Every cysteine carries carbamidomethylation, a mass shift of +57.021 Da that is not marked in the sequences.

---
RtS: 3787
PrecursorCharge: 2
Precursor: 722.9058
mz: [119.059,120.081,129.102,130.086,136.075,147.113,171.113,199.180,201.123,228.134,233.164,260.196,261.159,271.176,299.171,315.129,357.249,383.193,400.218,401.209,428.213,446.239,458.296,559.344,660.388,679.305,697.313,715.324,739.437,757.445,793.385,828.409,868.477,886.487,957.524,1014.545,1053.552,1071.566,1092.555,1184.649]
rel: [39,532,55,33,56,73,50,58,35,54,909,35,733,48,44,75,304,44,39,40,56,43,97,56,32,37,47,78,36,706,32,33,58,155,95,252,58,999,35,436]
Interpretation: FLIGGAEPTTTPLK
Match probability: 0.99
Molecular formula: C67H109N15O20 | Precursor mass error: -0.2 ppm | Matched intensity: 89% | Bond coverage: 12 of 13 | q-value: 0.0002 | From protein: 4-deoxy-L-threo-5-hexosulose-uronate ketol-isomerase (kduI, D8DVQ3) | Position in protein: 80-93 | Taxon: Segatella baroniae
Peak annotations: {"imm. F": 120.081, "y1-H2O": 129.102, "y1-NH3": 130.086, "y1": 147.113, "int. IG": 171.113, "int. IGG": 228.134, "a2": 233.164, "y2": 260.196, "b2": 261.159, "int. IGGA": 299.171, "int. GGAE": 315.129, "y3": 357.249, "y4": 458.296, "y5": 559.344, "y6": 660.388, "y7-H2O": 739.437, "y7": 757.445, "y8-H2O": 868.477, "y8": 886.487, "y9": 957.524, "y10": 1014.545, "y11-H2O": 1053.552, "y11": 1071.566, "y12": 1184.649}

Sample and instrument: The analysed material came from Segatella baroniae B14. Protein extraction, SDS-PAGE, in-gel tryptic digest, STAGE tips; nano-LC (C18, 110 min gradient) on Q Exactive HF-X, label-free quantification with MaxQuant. Sample conditions: strain: B14; material: cells; medium: M2-B. The peptides come from proteins digested with trypsin. Fragmentation used: HCD.